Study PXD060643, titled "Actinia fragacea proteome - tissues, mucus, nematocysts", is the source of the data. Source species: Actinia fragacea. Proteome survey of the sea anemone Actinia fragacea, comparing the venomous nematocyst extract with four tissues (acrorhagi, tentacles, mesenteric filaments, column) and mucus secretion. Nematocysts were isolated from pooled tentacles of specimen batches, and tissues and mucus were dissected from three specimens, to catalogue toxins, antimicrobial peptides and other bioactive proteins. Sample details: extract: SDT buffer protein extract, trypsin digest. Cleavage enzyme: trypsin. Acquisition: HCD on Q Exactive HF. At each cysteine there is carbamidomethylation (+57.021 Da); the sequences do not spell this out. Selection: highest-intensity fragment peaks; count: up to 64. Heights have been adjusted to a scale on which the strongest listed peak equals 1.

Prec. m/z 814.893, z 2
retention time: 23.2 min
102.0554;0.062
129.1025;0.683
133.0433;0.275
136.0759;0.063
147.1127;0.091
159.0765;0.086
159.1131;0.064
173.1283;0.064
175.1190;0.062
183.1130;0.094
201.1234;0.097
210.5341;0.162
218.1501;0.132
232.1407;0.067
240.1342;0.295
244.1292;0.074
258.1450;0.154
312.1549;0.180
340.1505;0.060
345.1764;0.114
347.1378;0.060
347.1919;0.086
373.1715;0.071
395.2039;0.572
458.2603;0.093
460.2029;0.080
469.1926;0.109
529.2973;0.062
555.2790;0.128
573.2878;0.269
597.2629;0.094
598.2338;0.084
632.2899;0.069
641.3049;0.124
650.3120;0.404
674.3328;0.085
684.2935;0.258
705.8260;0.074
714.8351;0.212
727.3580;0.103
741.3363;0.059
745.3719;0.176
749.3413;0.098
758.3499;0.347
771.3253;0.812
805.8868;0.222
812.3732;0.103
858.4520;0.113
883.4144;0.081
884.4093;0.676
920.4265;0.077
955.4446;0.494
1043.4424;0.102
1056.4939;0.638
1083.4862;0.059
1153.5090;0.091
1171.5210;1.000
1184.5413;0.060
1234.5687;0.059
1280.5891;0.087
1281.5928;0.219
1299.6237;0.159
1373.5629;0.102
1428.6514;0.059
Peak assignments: 175.1190 y(1) | 232.1407 y(2) | 395.2039 y(3) | 597.2629 y(5) | 684.2935 y(6) | 771.3253 y(7) | 884.4093 y(8) | 955.4446 y(9) | 1056.4939 y(10) | 1171.5210 y(11) | 1299.6237 y(12) | 650.3120 y(12)++ | 1428.6514 y(13) | 714.8351 y(13)++ | 758.3499 y(14)++ | 201.1234 b(2) | 458.2603 b(4) | 573.2878 b(5) | 674.3328 b(6) | 745.3719 b(7) | 858.4520 b(8) | 1234.5687 b(12) | 1153.5090 y(11)-H2O | 641.3049 y(12)-H2O++ | 705.8260 y(13)-H2O++ | 749.3413 y(14)-H2O++ | 183.1130 b(2)-H2O | 312.1549 b(3)-H2O | 555.2790 b(5)-H2O | 727.3580 b(7)-H2O | 173.1283 a(2) | 805.8868 precursor-H2O++ | 240.1342 int EK-H2O | 244.1292 int KD | 258.1450 int EK | 345.1764 int SEK | 373.1715 int EKD | 460.2029 int SEKD | 102.0554 imm. E | 136.0759 imm. Y
Candidates, best first:
- ISEKDTALSSSDYGR | very high, 99%
Mods: none; Calculated monoisotopic mass: 1627.7689 Da; Share of listed intensity explained: 75%; Protein match: Spectrin alpha chain, non-erythrocytic 1-like (LOC116308157, A0A6P8J9G7); Position in protein: 1196-1210; Measured neutral mass: 1627.771 Da; Cleavage: one end was not made by the enzyme; Order not fixed by the main ion series: S11-D12